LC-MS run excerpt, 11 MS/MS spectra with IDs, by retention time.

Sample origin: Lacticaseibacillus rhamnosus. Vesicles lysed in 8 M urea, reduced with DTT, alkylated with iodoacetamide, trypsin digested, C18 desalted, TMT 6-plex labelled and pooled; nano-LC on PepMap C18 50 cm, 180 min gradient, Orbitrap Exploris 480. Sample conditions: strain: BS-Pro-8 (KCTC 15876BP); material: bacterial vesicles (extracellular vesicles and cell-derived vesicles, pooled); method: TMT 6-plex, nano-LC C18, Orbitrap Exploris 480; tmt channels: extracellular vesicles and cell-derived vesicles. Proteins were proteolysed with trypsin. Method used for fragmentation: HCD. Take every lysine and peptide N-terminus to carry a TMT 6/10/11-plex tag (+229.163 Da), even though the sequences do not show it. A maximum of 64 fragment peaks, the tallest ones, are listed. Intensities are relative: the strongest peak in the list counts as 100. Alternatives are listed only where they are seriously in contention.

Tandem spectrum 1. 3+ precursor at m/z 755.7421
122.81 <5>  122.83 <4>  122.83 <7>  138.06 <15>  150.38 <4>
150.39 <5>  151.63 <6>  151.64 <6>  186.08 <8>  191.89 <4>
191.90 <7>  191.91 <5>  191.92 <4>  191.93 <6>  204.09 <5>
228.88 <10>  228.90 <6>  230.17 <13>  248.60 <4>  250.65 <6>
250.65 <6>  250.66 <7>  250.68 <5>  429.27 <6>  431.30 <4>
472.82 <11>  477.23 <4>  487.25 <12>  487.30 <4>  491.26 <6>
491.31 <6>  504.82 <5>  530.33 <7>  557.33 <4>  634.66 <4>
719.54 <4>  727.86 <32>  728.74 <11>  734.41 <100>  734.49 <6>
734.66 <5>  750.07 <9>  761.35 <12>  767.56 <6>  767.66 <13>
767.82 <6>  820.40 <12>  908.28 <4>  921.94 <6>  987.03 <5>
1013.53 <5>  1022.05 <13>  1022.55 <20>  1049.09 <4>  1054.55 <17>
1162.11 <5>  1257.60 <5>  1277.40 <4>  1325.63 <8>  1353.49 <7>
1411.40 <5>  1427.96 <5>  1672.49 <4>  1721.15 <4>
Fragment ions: y3^2+ (431.30), y4^2+ (504.82), b2 (429.27), b3 (557.33), b9 (1257.60), y4-64^2+ (472.82), precursor-64^3+ (734.41), precursor-17^3+ (750.07), tag ion (230.17)
Likeliest peptide: AQQENNLDDM(+15.99)KQK
Match confidence: highly likely
Also possible: none
Matched intensity: 28%
Organism: Lacticaseibacillus rhamnosus
Precursor neutral mass: 2264.204 Da

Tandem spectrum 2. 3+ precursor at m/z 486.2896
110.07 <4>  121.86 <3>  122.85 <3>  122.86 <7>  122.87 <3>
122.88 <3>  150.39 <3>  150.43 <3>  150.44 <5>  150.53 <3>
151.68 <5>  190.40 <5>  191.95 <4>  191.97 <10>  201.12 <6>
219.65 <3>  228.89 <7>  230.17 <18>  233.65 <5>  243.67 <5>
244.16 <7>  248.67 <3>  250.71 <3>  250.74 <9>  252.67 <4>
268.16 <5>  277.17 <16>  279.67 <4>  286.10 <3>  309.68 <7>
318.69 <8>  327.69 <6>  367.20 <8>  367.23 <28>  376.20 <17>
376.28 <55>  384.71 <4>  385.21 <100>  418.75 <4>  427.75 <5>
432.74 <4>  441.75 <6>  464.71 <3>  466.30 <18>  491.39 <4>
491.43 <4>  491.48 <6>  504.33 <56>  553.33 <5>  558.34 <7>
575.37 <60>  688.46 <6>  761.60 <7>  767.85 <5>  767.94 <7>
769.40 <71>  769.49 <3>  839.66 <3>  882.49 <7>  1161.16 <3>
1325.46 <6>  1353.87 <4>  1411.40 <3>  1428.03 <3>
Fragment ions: y1 (376.28), y2 (504.33), y2^2+ (252.67), y3 (575.37), y4 (688.46), b1 (367.23), b2 (466.30), b2^2+ (233.65), b3 (553.33), b3^2+ (277.17), b4^2+ (327.69), b5 (769.40), b5^2+ (385.21), b6 (882.49), b6^2+ (441.75), y2-17^2+ (244.16), y3-17 (558.34), y3-17^2+ (279.67), b3-18^2+ (268.16), b4-18^2+ (318.69), b5-18^2+ (376.20), b6-18^2+ (432.74), immonium H (110.07), tag ion (230.17)
Likeliest peptide: HVSTDIAQK
Match confidence: almost certain
Also possible: none
Matched intensity: 74%
Precursor neutral mass: 1455.847 Da

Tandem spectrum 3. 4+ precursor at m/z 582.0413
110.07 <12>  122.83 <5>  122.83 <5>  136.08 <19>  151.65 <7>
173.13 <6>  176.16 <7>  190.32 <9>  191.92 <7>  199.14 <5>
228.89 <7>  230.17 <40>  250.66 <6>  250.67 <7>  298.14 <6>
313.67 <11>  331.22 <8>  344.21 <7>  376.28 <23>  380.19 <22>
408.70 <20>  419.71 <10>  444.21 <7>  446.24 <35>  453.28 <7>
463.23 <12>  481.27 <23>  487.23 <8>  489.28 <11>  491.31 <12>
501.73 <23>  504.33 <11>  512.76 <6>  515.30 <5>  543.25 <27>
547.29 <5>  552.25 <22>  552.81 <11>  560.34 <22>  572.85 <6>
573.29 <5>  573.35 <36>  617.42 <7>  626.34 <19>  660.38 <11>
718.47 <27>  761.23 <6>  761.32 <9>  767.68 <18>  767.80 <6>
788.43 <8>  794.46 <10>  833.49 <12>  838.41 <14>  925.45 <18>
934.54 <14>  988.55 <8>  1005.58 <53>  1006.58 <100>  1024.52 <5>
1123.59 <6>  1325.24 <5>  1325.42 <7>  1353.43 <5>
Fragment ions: y5 (489.28), y6 (626.34), y6^2+ (313.67), y8 (838.41), y8^2+ (419.71), y9 (925.45), y9^2+ (463.23), y10 (1024.52), y10^2+ (512.76), y11 (1123.59), b1 (344.21), b2 (481.27), b4^2+ (380.19), b5^2+ (408.70), b6^2+ (444.21), b7^2+ (501.73), b8^2+ (552.25), b8-18^2+ (543.25), a2 (453.28), immonium H (110.07), immonium Y (136.08), tag ion (230.17)
Likeliest peptide: NHYDGADTVVVSPDHGGVTR
Match confidence: almost certain
Also possible: none
Matched intensity: 37%
Organism: Lacticaseibacillus rhamnosus
Precursor neutral mass: 2324.136 Da

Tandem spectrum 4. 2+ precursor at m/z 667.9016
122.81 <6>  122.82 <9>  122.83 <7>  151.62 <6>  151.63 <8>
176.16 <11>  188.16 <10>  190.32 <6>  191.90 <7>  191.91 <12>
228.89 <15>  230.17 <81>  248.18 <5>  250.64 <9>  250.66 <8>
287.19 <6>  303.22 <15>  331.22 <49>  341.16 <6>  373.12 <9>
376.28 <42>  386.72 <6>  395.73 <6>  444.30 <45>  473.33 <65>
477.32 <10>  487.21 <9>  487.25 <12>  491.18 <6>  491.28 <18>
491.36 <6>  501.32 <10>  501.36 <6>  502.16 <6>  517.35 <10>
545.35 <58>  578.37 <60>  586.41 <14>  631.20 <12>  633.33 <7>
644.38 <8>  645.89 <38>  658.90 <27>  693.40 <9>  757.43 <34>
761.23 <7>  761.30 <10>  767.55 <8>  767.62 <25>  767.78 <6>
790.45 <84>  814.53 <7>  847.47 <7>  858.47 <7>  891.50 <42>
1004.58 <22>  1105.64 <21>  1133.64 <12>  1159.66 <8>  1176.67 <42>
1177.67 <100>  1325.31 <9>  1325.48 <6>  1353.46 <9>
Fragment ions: y1 (376.28), y2 (477.32), y3 (578.37), y4 (693.40), y5 (790.45), y5^2+ (395.73), y6 (891.50), y7 (1004.58), b1 (331.22), b2 (444.30), b3 (545.35), b5 (757.43), b6 (858.47), y5-18^2+ (386.72), a1 (303.22), a3 (517.35), precursor-18^2+ (658.90), tag ion (230.17)
Likeliest peptide: TITPDTTK
Match confidence: almost certain
Also possible: none
Matched intensity: 49%
Precursor neutral mass: 1333.789 Da

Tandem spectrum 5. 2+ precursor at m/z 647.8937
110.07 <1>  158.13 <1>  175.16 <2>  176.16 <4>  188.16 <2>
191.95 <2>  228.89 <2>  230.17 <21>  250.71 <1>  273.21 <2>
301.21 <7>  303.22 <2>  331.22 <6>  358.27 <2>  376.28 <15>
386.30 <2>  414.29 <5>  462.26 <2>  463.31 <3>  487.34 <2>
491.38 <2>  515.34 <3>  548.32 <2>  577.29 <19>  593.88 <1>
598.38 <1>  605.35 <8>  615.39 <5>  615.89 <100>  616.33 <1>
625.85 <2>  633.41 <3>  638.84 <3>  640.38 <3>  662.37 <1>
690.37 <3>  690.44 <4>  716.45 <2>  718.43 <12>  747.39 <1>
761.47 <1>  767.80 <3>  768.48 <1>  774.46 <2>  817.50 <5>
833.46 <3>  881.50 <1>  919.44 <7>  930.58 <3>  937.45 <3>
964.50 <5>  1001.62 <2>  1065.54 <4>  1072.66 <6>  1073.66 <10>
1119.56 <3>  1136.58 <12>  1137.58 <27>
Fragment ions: y1 (376.28), y2 (463.31), y4 (633.41), y6 (881.50), b1 (301.21), b2 (414.29), b3 (515.34), b4 (662.37), y1-18 (358.27), y5-64 (716.45), y6-64 (817.50), y7-64 (930.58), b4-64 (598.38), b6-64 (768.48), a1 (273.21), a2 (386.30), precursor-64^2+ (615.89), tag ion (230.17)
Likeliest peptide: AITM(+15.99)GISK
Match confidence: highly likely
Also possible: none
Matched intensity: 50%
Organism: Lacticaseibacillus rhamnosus
Precursor neutral mass: 1293.773 Da

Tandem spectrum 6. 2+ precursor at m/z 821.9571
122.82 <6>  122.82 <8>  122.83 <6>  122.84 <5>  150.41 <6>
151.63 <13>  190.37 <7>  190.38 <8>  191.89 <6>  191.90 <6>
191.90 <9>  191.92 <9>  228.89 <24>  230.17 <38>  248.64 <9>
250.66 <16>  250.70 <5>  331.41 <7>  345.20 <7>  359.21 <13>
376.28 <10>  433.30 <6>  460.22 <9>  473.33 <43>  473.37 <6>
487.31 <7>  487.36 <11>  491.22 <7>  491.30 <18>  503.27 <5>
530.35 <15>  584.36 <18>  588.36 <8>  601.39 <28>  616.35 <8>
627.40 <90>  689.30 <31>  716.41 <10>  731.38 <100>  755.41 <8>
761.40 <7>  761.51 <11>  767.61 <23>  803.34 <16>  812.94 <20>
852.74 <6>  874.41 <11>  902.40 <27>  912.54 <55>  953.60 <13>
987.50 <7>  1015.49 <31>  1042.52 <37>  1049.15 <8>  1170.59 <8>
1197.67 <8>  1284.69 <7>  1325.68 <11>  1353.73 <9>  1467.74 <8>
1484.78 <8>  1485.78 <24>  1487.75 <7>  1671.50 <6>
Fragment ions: y1 (376.28), y2 (473.33), y3 (601.39), y4 (716.41), y6 (912.54), y9 (1197.67), y10 (1284.69), b1 (359.21), b3 (503.27), b4 (616.35), b5 (731.38), b8 (1042.52), b9 (1170.59), y3-17 (584.36), a4 (588.36), precursor-18^2+ (812.94), tag ion (230.17)
Likeliest peptide: ESGIDPVDQPK
Match confidence: almost certain
Also possible: none
Matched intensity: 41%
Organism: Lacticaseibacillus rhamnosus
Precursor neutral mass: 1641.900 Da

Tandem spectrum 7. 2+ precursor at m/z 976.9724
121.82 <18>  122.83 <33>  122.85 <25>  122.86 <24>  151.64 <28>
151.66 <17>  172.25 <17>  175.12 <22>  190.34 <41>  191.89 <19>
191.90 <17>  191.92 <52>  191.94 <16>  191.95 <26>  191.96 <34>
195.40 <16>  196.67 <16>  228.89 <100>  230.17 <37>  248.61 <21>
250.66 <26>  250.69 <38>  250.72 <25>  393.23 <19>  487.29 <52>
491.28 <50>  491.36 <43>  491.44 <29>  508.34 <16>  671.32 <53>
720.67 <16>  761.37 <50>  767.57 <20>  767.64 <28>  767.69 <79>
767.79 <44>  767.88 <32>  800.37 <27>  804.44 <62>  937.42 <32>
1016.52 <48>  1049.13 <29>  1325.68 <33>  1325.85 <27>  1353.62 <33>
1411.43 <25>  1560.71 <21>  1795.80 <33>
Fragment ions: y1 (175.12), y7 (804.44), y9 (1016.52), y13 (1560.71), b1 (393.23), b3 (671.32), b4 (800.37), b5 (937.42), tag ion (230.17)
Likeliest peptide: YYDEHPDFVQPASR
Match confidence: highly likely
Also possible: none
Matched intensity: 20%
Organism: Lacticaseibacillus rhamnosus
Precursor neutral mass: 1951.930 Da

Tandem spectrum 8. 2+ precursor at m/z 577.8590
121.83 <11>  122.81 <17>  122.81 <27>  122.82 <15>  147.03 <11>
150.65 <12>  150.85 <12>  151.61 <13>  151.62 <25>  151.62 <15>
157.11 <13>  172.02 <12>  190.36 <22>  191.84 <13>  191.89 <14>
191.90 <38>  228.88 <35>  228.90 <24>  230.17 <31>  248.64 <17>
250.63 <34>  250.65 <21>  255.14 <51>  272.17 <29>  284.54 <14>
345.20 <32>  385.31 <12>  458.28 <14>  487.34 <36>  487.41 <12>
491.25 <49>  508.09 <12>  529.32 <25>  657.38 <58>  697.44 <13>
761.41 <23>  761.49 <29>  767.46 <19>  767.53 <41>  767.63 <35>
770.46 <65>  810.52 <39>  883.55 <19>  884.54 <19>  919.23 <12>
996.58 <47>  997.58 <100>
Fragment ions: y2 (272.17), y6 (697.44), y7 (810.52), b1 (345.20), b2 (458.28), b3 (529.32), b4 (657.38), b5 (770.46), b6 (883.55), y1-18 (157.11), y2-17 (255.14), tag ion (230.17)
Likeliest peptide: DIAQLIPR
Match confidence: almost certain
Also possible: none
Matched intensity: 31%
Precursor neutral mass: 1153.703 Da

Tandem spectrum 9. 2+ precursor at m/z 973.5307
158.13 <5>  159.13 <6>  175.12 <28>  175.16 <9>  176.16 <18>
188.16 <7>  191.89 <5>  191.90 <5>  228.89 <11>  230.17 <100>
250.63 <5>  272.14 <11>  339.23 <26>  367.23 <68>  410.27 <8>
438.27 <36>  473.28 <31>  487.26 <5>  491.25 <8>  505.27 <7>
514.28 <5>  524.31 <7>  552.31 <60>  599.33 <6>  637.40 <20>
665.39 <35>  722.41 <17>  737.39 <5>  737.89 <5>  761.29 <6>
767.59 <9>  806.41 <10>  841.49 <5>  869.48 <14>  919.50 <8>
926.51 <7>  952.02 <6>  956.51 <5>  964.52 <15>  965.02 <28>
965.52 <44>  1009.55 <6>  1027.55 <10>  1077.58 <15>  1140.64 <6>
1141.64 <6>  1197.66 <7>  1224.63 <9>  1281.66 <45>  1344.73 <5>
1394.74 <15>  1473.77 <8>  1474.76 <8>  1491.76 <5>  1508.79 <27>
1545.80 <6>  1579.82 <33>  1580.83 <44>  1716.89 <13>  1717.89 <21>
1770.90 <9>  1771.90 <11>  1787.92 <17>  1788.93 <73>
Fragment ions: y1 (175.12), y4 (473.28), y7 (806.41), y8 (919.50), y10 (1077.58), y11 (1224.63), y12 (1281.66), y13 (1394.74), y14 (1508.79), y15 (1579.82), b1 (367.23), b2 (438.27), b3 (552.31), b4 (665.39), b5 (722.41), b6 (869.48), b7 (926.51), b8 (1027.55), b8^2+ (514.28), b9 (1140.64), b10 (1197.66), b10^2+ (599.33), b11 (1344.73), b12 (1473.77), b12^2+ (737.39), y2-17 (272.14), y14-17 (1491.76), b8-18 (1009.55), b8-18^2+ (505.27), a1 (339.23), a2 (410.27), a3 (524.31), a4 (637.40), a6 (841.49), precursor-18^2+ (964.52), precursor-17^2+ (965.02), tag ion (230.17), b12^2+ isotope (737.89), precursor-17^2+ isotope (965.52), b9 isotope (1141.64), b12 isotope (1474.76), y15 isotope (1580.83)
Likeliest peptide: HANIGFGTIGFEALNR
Match confidence: almost certain
Also possible: none
Matched intensity: 77%
Organism: Lacticaseibacillus rhamnosus
Precursor neutral mass: 1945.047 Da

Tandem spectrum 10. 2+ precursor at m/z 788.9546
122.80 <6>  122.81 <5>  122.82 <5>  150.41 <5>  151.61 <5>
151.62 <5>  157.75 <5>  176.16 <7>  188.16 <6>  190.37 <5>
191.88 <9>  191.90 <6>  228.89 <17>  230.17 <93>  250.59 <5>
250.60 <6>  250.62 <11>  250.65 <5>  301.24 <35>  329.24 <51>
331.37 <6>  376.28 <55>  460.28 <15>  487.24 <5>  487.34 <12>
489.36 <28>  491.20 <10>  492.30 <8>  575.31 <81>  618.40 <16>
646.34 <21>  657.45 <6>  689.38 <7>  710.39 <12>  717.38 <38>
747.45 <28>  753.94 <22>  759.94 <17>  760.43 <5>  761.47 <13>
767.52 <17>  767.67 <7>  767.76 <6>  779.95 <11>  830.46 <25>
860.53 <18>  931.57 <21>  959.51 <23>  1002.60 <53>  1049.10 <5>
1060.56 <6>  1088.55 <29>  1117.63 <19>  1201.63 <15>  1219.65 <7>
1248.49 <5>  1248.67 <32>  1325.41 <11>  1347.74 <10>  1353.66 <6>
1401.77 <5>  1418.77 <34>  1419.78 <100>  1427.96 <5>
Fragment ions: y1 (376.28), y2 (489.36), y3 (618.40), y4 (747.45), y5 (860.53), y6 (931.57), y7 (1002.60), y8 (1117.63), y9 (1248.67), b1 (329.24), b2 (460.28), b3 (575.31), b4 (646.34), b5 (717.38), b6 (830.46), b7 (959.51), b8 (1088.55), b9 (1201.63), a1 (301.24), a5 (689.38), a8 (1060.56), precursor-18^2+ (779.95), tag ion (230.17)
Likeliest peptide: VMDAAIEEIK
Match confidence: almost certain
Also possible: none
Matched intensity: 62%
Precursor neutral mass: 1575.895 Da

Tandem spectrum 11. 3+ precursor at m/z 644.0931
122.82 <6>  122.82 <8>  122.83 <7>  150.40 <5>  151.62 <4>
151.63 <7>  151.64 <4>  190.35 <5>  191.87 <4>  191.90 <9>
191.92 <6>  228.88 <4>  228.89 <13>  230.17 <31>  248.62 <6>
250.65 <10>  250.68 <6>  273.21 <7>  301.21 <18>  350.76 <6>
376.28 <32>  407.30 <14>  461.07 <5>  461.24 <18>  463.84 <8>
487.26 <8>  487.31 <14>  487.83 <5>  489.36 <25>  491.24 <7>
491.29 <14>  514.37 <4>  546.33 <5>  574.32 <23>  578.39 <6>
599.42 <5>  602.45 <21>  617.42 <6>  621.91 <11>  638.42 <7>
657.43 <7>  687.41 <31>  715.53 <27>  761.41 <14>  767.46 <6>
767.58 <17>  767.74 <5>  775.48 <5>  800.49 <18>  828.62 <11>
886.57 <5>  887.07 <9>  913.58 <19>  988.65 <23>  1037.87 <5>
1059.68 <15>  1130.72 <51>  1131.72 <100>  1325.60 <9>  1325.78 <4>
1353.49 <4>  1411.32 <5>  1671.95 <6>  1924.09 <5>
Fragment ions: y1 (376.28), y3 (617.42), y5 (775.48), b2^2+ (350.76), b3^2+ (407.30), b4^2+ (463.84), b5^2+ (514.37), b6^2+ (578.39), b7^2+ (621.91), b8^2+ (657.43), y2-17 (487.31), precursor-17^3+ (638.42), tag ion (230.17)
Likeliest peptide: KLILTQSALQK
Match confidence: highly likely
Also possible: none
Matched intensity: 19%
Organism: Lacticaseibacillus rhamnosus
Precursor neutral mass: 1929.257 Da